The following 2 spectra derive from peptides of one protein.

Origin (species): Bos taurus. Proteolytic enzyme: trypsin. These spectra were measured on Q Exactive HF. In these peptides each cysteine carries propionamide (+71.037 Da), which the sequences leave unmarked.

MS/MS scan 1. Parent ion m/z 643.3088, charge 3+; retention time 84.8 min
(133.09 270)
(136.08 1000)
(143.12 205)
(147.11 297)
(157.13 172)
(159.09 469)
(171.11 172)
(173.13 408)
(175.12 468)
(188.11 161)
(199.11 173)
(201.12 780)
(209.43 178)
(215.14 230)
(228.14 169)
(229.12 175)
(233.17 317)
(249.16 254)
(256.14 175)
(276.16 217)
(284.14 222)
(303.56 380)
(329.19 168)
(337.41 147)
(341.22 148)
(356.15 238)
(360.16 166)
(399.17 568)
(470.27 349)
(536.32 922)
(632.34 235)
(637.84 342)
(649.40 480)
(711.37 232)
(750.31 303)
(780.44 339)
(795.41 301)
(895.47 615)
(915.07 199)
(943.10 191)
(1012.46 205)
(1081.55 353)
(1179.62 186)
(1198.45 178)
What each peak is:
ion	m/z
y1 +R	175.12
y2 +T	276.16
y4 +FI	536.32
y5 +L	649.40
y6 +M	780.44
y7 +D	895.47
y8 +W	1081.55
b6	750.31
internal-PWD	399.17
Y immonium	136.08
W immonium	159.09
Peptide: VWDEGYPWDMLFITR
How sure: confident, 99%
Alternatives: n/a

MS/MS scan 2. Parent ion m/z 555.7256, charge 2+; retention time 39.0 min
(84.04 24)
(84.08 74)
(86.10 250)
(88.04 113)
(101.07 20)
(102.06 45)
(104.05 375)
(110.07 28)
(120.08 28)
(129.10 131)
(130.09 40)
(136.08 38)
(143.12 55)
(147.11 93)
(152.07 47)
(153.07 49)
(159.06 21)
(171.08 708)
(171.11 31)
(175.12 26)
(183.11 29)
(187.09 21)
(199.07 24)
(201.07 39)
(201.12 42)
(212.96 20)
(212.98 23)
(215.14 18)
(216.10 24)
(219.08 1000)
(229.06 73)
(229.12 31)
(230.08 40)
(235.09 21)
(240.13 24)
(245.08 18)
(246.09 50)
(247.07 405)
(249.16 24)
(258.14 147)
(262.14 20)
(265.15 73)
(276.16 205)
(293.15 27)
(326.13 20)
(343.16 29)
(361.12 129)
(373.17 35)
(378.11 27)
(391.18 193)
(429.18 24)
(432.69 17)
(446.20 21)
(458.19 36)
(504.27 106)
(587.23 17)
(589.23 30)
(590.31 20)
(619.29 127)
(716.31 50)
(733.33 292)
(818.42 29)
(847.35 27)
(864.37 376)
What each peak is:
ion	m/z
y1 +K	147.11
y2 +E	276.16
y3 +D	391.18
y4 +I	504.27
y5 +D	619.29
y6 +N	733.33
y7 +M	864.37
b2 +DM	247.07
b3 +M	378.11
y1-H2O	129.10
y1-NH3	130.09
y2-H2O	258.14
y3-H2O	373.17
y6-NH3	716.31
y7-NH3	847.35
b2-H2O	229.06
a1	88.04
a2	219.08
internal-DI-CO	201.12
internal-DI	229.12
internal-ND	230.08
internal-DE	245.08
internal-MN	246.09
internal-NDI	343.16
internal-MND	361.12
internal-NDID	458.19
E-H2O immonium	84.04
K-NH3 immonium	84.08
L/I immonium	86.10
E immonium	102.06
M immonium	104.05
Peptide: DMMNDIDEK
How sure: confident, 99%
Alternatives: n/a

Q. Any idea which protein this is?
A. Flavin-containing monooxygenase 3 (FMO3, Q8HYJ9).

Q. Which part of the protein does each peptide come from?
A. VWDEGYPWDMLFITR (224-238), DMMNDIDEK (404-412).

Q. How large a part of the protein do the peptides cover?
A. The protein has 532 residues and they cover 24 of them (5%).